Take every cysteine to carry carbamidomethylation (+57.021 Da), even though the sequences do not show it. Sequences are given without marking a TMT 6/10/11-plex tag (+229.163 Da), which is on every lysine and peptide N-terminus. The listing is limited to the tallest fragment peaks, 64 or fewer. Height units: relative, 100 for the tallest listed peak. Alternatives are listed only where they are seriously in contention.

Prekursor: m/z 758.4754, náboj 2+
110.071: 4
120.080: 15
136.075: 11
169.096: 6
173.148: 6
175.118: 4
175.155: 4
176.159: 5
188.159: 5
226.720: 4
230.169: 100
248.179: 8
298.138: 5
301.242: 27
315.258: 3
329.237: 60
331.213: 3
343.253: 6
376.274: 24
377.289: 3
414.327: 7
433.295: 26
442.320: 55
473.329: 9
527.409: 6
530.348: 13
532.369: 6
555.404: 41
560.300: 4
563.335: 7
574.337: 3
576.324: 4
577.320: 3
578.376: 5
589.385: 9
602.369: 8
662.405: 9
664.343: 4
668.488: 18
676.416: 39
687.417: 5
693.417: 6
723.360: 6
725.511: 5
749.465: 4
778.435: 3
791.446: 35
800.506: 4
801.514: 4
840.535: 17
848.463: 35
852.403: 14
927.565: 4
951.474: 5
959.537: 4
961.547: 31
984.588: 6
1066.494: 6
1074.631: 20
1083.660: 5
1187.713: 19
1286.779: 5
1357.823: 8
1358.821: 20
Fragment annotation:
y1 +K: 376.274
y2 +G: 433.295
y4 +GV: 589.385
y5 +S: 676.416
y6 +D: 791.446
y7 +G: 848.463
y8 +L: 961.547
y9 +I: 1074.631
y10 +I: 1187.713
b1 +V: 329.237
b2 +I: 442.320
b3 +I: 555.404
b4 +L: 668.488
b5 +G: 725.511
b6 +D: 840.535
b7 +S: 927.565
b8 +G: 984.588
b9 +V: 1083.660
a1: 301.242
a2: 414.327
a3: 527.409
prec-H2O++: 749.465
cleaved tag: 230.169
Best match: VIILGDSGVGK
Est. probability: 65%
Other contenders: VLLIGDSGVGK (prob. 35%)
I/L variants: identical fragment masses.
Precursor neutral mass: 1514.936 Da

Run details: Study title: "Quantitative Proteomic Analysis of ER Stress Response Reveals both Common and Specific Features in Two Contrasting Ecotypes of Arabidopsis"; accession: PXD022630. Species sampled: Arabidopsis thaliana. Conditions of this sample: material: whole seedlings. Proteins were proteolysed with trypsin. The peptide ions were fragmented by HCD; the mass spectrometer was Q Exactive.